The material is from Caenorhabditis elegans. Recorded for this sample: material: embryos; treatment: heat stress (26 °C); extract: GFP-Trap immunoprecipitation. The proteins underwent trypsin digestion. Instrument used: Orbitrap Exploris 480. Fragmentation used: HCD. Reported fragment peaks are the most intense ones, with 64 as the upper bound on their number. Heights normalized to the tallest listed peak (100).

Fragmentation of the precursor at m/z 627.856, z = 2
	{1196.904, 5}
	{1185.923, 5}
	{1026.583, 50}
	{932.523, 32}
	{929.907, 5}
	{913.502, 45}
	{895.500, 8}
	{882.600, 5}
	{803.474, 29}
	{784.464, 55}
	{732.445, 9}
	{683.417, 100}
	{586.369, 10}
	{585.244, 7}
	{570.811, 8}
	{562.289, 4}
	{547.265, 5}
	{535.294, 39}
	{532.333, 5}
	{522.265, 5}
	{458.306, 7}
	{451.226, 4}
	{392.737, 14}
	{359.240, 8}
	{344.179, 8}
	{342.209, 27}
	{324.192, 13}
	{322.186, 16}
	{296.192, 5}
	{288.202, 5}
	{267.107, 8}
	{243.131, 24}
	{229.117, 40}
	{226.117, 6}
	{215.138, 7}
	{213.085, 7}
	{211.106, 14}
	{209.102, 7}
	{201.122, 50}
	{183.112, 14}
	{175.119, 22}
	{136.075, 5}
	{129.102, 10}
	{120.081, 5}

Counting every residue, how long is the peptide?
It has 11 residues.

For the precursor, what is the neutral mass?
The value is 1253.697 Da, the product of (m/z − 1.00728) and 2.

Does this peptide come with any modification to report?
The answer is no.

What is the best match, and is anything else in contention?
EVLETPQVALR
Confidence in the match: 0.99

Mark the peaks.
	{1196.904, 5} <n/a>
	{1185.923, 5} <n/a>
	{1026.583, 50} <y9>
	{932.523, 32} <n/a>
	{929.907, 5} <n/a>
	{913.502, 45} <y8>
	{895.500, 8} <y8-H2O>
	{882.600, 5} <n/a>
	{803.474, 29} <n/a>
	{784.464, 55} <y7>
	{732.445, 9} <n/a>
	{683.417, 100} <y6>
	{586.369, 10} <y5>
	{585.244, 7} <n/a>
	{570.811, 8} <n/a>
	{562.289, 4} <n/a>
	{547.265, 5} <n/a>
	{535.294, 39} <n/a>
	{532.333, 5} <n/a>
	{522.265, 5} <n/a>
	{458.306, 7} <y4>
	{451.226, 4} <n/a>
	{392.737, 14} <y7++>
	{359.240, 8} <y3>
	{344.179, 8} <internal LET>
	{342.209, 27} <y6++>
	{324.192, 13} <b3-H2O>
	{322.186, 16} <n/a>
	{296.192, 5} <n/a>
	{288.202, 5} <y2>
	{267.107, 8} <n/a>
	{243.131, 24} <internal LE>
	{229.117, 40} <b2>
	{226.117, 6} <internal PQ>
	{215.138, 7} <internal LE-CO>
	{213.085, 7} <n/a>
	{211.106, 14} <b2-H2O>
	{209.102, 7} <n/a>
	{201.122, 50} <a2>
	{183.112, 14} <n/a>
	{175.119, 22} <y1>
	{136.075, 5} <n/a>
	{129.102, 10} <n/a>
	{120.081, 5} <n/a>